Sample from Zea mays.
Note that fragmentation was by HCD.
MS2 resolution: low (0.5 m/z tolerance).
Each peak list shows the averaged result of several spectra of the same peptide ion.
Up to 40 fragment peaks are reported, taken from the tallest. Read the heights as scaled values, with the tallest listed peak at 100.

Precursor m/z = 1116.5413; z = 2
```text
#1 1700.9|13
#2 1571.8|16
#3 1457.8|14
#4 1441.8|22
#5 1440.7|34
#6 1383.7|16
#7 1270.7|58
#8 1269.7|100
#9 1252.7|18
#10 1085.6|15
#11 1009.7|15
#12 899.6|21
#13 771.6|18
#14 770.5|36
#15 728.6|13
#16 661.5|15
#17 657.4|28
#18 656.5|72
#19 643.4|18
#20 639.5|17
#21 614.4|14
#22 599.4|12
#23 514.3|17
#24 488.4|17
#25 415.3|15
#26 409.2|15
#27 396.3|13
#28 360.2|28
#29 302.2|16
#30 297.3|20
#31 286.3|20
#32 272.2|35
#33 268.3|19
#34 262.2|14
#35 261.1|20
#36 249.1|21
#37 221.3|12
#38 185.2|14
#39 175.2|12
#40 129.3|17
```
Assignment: LATFVEMGNPSWENPAQVNK
Confidence: 99%
Not ruled out: n/a
PTMs: none
Formula: C99H150N26O31S
Calculated mass: 2231.0681 Da
Share of listed intensity explained: 73%
Order not shown by the fragments: L1-A2, F4-V5, P10-S11, P15-A16, N19-K20
What each peak is: b2 185.2, y2 261.1, b3-H2O 268.3, b3 286.3, y3 360.2, b4-H2O 415.3, y4 488.4, b5-H2O 514.3, y6-NH3 639.5, b6-H2O 643.4, y6 656.5, y6 iso1 657.4, b6 661.5, y7 770.5, y7 iso1 771.6, y8 899.6, y9 1085.6, y11-NH3 1252.7, y11 1269.7, y11 iso1 1270.7, y12 1383.7, y13 1440.7, y13 iso1 1441.8, y14 1571.8, y15 1700.9